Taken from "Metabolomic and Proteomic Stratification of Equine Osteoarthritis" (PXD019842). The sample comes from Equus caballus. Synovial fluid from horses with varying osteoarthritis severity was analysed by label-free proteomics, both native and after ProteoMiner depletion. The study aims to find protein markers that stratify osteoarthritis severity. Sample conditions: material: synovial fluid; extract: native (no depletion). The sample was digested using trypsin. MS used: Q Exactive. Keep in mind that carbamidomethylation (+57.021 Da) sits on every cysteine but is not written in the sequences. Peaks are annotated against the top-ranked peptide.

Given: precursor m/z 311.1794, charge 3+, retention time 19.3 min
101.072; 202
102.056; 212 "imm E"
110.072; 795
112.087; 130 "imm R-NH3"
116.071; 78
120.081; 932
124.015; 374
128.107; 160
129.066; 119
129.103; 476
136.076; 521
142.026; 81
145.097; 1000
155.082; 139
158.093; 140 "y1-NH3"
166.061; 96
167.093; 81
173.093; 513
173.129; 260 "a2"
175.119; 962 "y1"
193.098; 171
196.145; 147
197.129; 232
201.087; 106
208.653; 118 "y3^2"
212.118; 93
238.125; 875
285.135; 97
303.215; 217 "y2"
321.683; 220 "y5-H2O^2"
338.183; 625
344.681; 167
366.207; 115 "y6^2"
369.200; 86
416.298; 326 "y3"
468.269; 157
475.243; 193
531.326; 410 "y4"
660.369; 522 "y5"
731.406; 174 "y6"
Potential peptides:
1. VTAEDLKR (0.99)
PTMs: none; Elemental formula: C39H70N12O14; Share of listed intensity explained: 31%; Protein's organism: Equus caballus; Order not fixed by the main ion series: V1-T2